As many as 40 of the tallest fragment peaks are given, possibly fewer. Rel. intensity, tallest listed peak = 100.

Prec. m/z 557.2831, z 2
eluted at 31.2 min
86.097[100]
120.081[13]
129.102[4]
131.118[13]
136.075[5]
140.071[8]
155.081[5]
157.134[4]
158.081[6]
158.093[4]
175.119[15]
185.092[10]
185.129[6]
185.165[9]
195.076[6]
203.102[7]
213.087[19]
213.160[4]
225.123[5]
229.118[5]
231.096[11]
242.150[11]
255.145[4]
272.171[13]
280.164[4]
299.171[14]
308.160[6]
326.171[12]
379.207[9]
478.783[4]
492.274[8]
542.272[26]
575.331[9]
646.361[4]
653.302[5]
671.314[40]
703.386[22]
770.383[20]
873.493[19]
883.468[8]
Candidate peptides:
1. ETLVEYGFR (high)
Modifications: none
Molecular formula: C51H76N12O16
Theoretical neutral mass: 1112.5502 Da
Bond coverage: 6 of 8
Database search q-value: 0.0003
Neutral mass: 1112.552 Da
Peak identities:
- imm(L/I), 86.10
- y5, 671.31
- y4, 542.27
- y6, 770.38
- b2-18, 213.09
- y1, 175.12
- imm(F), 120.08
- b3-18, 326.17
- b2, 231.10
- y3, 379.21
- LV-28 internal, 185.17
- y7, 883.47
- a2, 203.10
- y5-18, 653.30
- imm(Y), 136.08
- VE internal, 229.12
- y1-17, 158.09
- LV internal, 213.16
Another precursor seems to contribute: IQGIGAGFVPR/2 at m/z 557.82, with b2 242.15, y2 272.17, b3 299.17, y5 575.33, y7 703.39, y9 873.49

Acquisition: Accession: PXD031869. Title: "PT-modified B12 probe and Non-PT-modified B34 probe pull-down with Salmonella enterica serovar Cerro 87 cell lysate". Species sampled: Salmonella enterica subsp. enterica serovar Cerro. Experimental condition: strain: Cerro 87; material: cell lysate pull-down; medium: LB; treatment: PT-modified DNA probe B12 pull-down. Proteolysis: trypsin. The mass spectrometer was Q Exactive.